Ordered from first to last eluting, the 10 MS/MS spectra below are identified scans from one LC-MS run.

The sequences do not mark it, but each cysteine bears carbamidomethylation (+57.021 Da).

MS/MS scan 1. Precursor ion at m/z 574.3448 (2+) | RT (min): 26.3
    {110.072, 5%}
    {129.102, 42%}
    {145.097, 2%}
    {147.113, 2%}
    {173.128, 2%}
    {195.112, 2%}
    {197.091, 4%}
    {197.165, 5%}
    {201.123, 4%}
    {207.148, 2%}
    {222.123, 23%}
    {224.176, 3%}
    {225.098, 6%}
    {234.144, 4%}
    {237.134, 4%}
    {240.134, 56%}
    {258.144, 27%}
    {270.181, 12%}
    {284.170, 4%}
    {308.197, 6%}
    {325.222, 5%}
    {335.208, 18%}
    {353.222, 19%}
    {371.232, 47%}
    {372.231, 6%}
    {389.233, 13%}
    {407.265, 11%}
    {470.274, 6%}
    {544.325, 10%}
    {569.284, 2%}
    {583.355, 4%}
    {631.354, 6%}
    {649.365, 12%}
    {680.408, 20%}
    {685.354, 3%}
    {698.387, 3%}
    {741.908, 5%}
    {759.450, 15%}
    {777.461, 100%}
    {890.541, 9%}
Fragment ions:
110.072  Imm-H
129.102  y1-H2O+
147.113  y1+
195.112  internal-PP
225.098  internal-HS
234.144  y2+
237.134  internal-VH
240.134  b2-H2O+
258.144  b2+
308.197  internal-IPP
353.222  b3-H2O+
371.232  b3+
389.233  y7++
407.265  internal-PPLV
470.274  y4+
544.325  internal-PPLVH
583.355  y5+
631.354  internal-PPLVHS
680.408  y6+
759.450  y7-H2O+
777.461  y7+
890.541  y8+
Ranking:
#1 Q[+0.9840]KIPPLVHSK 0.99
PTMs: deamidation on Q1
Molecular formula: C53H90N14O14
Taxon: Homo sapiens

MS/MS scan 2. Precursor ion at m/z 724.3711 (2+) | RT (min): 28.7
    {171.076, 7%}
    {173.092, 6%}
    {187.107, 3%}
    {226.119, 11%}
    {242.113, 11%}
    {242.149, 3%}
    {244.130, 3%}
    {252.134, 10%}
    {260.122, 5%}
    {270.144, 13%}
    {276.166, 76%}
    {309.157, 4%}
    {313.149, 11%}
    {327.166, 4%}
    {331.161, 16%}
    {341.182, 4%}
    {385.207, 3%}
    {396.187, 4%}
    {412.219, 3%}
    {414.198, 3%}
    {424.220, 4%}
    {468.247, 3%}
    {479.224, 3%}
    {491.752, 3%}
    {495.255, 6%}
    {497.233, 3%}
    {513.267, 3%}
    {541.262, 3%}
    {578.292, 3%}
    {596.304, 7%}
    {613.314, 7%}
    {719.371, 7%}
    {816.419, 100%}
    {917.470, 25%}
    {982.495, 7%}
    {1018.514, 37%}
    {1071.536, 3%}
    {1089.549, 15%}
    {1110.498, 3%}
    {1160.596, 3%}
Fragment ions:
173.092  internal-TA
187.107  b2+
226.119  internal-TAA-H2O
242.113  internal-PGS
244.130  internal-TAA
260.122  internal-STA
270.144  b3-H2O+
276.166  y2+
313.149  internal-PGSA
331.161  internal-STAA
341.182  b4-H2O+
412.219  b5-H2O+
513.267  b6-H2O+
541.262  internal-PGSAID
719.371  y7+
816.419  y8+
917.470  y9+
1018.514  y10+
1071.536  y11-H2O+
1089.549  y11+
1160.596  y12+
Ranking:
#1 VSTAATTPGSAIDTR 0.99
PTMs: none
Molecular formula: C59H102N18O24
Taxon: Homo sapiens

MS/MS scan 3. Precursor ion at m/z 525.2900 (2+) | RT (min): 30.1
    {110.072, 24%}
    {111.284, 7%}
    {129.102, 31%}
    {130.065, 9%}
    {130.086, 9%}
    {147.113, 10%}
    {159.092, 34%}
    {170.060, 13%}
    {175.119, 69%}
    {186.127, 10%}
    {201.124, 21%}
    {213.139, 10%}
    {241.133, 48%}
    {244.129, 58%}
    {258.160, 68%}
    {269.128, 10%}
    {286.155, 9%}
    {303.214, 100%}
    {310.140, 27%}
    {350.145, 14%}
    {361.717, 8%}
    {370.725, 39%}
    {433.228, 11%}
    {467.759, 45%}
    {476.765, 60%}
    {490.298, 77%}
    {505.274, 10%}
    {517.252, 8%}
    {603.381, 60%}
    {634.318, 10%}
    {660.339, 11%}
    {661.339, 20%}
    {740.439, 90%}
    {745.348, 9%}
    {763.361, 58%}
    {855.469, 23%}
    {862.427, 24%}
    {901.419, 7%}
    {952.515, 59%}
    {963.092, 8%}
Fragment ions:
110.072  Imm-H
175.119  y1+
310.140  b3+
350.145  internal-PDH
361.717  y6-H2O++
370.725  y6++
467.759  y8-H2O++
476.765  y8++
490.298  y4+
603.381  y5+
740.439  y6+
855.469  y7+
952.515  y8+
Ranking:
#1 PPDHLTITR 0.99
PTMs: none
Molecular formula: C46H76N14O14

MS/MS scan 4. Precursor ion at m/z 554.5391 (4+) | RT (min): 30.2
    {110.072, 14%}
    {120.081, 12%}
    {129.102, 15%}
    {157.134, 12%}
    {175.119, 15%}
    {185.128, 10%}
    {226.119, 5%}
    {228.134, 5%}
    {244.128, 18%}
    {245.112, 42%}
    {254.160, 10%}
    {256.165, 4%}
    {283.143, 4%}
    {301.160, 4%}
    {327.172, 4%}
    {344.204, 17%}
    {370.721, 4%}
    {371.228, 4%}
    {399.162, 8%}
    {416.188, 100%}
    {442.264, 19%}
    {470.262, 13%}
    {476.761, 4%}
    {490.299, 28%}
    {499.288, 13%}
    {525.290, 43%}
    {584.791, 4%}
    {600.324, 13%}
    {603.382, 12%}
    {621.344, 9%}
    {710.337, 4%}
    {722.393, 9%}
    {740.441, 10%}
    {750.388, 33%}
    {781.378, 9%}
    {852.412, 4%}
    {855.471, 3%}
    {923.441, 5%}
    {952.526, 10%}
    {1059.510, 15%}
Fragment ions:
110.072  Imm-H
175.119  y1+
226.119  internal-PQ
254.160  internal-PR
301.160  b3+
370.721  y6++
399.162  b4-NH3+
416.188  b4+
476.761  y8++
490.299  y4+
525.290  y9++
600.324  y16+++
603.382  y5+
621.344  internal-PRPQAA
740.441  y6+
855.471  y7+
952.526  y8+
Ranking:
#1 RSGDPRPQAAEPPDHLTITR selected as M+1 0.90
PTMs: none
Molecular formula: C93H152N32O31

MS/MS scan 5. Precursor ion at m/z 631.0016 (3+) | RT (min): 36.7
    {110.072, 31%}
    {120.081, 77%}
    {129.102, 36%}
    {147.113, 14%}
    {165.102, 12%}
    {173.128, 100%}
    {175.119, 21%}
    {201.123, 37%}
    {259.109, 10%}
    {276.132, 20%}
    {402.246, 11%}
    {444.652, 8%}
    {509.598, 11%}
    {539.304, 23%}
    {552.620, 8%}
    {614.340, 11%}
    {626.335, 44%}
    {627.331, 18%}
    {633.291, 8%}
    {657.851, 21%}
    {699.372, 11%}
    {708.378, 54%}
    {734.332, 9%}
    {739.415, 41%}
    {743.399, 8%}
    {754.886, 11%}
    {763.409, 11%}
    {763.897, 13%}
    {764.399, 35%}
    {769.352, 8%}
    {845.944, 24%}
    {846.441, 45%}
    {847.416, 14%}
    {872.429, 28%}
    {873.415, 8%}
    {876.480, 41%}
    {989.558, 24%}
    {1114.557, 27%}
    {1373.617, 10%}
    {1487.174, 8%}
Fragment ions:
110.072  Imm-H
120.081  Imm-F
173.128  a2+
175.119  y1+
201.123  b2+
276.132  internal-FQ
402.246  y3+
539.304  y4+
614.340  y10++
626.335  y5+
657.851  y11++
699.372  y12-H2O++
708.378  y12++
739.415  y6+
763.409  y13-H2O++
763.897  y13-NH3++
845.944  y14++
846.441  y14++ M+1
876.480  y7+
989.558  y8+
Ranking:
#1 SLFQTSHTLHLSHLNR 0.99
PTMs: none
Molecular formula: C83H131N27O24
Taxon: Homo sapiens

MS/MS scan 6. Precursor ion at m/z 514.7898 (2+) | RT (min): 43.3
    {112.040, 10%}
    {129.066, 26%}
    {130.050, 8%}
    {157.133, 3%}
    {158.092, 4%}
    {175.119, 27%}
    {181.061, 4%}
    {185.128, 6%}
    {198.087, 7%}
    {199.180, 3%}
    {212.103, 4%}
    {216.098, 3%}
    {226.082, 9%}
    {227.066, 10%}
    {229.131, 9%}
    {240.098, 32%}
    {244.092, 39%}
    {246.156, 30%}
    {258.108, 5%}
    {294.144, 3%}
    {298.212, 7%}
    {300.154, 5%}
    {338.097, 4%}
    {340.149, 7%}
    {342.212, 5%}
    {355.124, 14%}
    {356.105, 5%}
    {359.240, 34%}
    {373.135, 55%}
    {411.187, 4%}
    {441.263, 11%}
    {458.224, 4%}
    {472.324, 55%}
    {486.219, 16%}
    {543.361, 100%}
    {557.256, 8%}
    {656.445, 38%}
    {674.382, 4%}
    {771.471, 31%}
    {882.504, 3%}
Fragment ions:
130.050  b1+
157.133  internal-LA-CO
158.092  y1-NH3+
175.119  y1+
185.128  internal-LA
216.098  internal-QD-CO
229.131  y2-NH3+
240.098  b2-H2O+
244.092  internal-QD
246.156  y2+
258.108  b2+
298.212  internal-LAL
300.154  internal-DLA
342.212  y3-NH3+
355.124  b3-H2O+
356.105  b3-NH3+
359.240  y3+
373.135  b3+
441.263  y8-H2O++
458.224  a4+
472.324  y4+
486.219  b4+
543.361  y5+
557.256  b5+
656.445  y6+
771.471  y7+
882.504  y8-NH3+
Ranking:
#1 [+42.0106]-SQDLALIAR 0.99
PTMs: acetylation on the N-terminus
Molecular formula: C44H77N13O15

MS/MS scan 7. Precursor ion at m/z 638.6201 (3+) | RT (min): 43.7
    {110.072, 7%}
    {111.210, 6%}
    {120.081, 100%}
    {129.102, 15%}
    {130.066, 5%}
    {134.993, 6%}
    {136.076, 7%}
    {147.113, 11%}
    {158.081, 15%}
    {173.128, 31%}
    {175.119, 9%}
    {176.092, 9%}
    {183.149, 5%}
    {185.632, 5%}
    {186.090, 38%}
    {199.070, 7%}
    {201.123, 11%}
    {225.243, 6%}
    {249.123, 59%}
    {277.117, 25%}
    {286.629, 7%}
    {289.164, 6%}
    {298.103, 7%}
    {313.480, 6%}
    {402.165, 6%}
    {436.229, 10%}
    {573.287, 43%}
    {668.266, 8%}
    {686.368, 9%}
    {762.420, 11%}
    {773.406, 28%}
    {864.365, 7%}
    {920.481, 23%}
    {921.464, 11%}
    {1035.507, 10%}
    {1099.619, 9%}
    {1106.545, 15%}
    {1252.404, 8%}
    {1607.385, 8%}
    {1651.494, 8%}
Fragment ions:
110.072  Imm-H
120.081  Imm-F
173.128  internal-SI-CO
175.119  y1+
201.123  internal-SI
249.123  a2+
277.117  b2+
289.164  y2+
402.165  internal-NAES
436.229  y3+
573.287  y4+
686.368  y5+
773.406  y6+
920.481  y7+
1035.507  y8+
1106.545  y9+
Ranking:
#1 FENAESEADFSIHFNR selected as M+1 0.90
PTMs: none
Molecular formula: C84H117N23O29

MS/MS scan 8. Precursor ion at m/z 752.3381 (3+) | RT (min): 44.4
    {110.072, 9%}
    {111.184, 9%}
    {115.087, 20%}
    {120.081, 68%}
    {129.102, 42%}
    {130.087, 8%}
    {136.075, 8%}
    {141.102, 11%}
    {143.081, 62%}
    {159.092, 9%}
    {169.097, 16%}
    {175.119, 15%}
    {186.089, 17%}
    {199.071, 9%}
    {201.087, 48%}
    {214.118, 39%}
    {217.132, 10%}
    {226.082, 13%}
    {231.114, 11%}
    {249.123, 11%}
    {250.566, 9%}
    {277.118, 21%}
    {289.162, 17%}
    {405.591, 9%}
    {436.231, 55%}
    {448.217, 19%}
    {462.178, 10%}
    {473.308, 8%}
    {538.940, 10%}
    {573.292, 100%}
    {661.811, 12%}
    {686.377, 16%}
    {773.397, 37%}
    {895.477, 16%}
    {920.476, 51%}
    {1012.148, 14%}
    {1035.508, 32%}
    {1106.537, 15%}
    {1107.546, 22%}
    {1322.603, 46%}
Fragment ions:
110.072  Imm-H
115.087  a2+
120.081  Imm-F
143.081  b2+
175.119  y1+
186.089  internal-NA
201.087  internal-AE
214.118  b3+
249.123  internal-EF-CO
277.118  internal-EF
289.162  y2+
436.231  y3+
573.292  y4+
661.811  y11++
686.377  y5+
773.397  y6+
920.476  y7+
1035.508  y8+
1106.537  y9+
1322.603  y11+
Ranking:
#1 AAAEFENAESEADFSIHFNR 0.99
PTMs: none
Molecular formula: C98H139N27O35

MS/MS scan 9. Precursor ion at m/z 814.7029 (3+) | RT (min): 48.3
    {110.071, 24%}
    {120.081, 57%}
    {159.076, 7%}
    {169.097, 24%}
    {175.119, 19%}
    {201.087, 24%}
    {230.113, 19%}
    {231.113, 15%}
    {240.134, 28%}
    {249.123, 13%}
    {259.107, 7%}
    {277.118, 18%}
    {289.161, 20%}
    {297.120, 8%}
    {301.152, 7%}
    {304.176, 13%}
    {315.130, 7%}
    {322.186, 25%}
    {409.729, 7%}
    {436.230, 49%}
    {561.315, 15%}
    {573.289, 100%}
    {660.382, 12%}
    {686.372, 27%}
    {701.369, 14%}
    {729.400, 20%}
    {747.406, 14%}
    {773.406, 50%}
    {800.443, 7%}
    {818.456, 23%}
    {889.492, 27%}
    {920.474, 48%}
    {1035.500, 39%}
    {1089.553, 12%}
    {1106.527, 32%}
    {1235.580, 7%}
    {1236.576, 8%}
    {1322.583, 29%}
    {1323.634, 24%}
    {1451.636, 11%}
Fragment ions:
110.071  Imm-H
120.081  Imm-F
159.076  internal-SA
169.097  b2-H2O+
175.119  y1+
201.087  internal-AE
230.113  internal-SAA
240.134  b3-H2O+
249.123  internal-EF-CO
259.107  internal-EF-H2O
277.118  internal-EF
289.161  y2+
297.120  internal-ENA-H2O
301.152  internal-SAAA
315.130  internal-ENA
436.230  y3+
573.289  y4+
686.372  y5+
773.406  y6+
920.474  y7+
1035.500  y8+
1106.527  y9+
1235.580  y10+
1236.576  y10+ M+1
Ranking:
#1 VSAAAEFENAESEADFSIHFNR selected as M+1 0.85
PTMs: none
Molecular formula: C106H153N29O38

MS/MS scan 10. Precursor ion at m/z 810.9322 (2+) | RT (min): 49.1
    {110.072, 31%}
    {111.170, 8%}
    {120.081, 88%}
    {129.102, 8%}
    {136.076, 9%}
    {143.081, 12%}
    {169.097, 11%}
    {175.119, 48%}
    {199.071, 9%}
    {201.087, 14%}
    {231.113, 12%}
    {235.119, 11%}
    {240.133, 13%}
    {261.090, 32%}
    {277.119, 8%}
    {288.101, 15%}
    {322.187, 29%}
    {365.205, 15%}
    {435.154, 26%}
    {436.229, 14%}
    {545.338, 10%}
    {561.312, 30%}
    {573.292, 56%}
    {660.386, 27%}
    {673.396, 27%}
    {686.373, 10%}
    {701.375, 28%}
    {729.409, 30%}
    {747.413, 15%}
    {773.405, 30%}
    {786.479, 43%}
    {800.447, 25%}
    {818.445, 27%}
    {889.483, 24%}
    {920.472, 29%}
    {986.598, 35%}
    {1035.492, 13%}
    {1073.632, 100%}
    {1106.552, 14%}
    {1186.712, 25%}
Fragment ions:
175.119  y1+
288.101  b3-H2O+
435.154  b4+
545.338  y4+
673.396  y5+
786.479  y6+
986.598  y8+
1073.632  y9+
1186.712  y10+
Ranking:
#1 SSMEISSILQELKR 0.99
PTMs: none
Molecular formula: C68H121N19O24S

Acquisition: The specimen is from Homo sapiens. Fragmentation was done with HCD.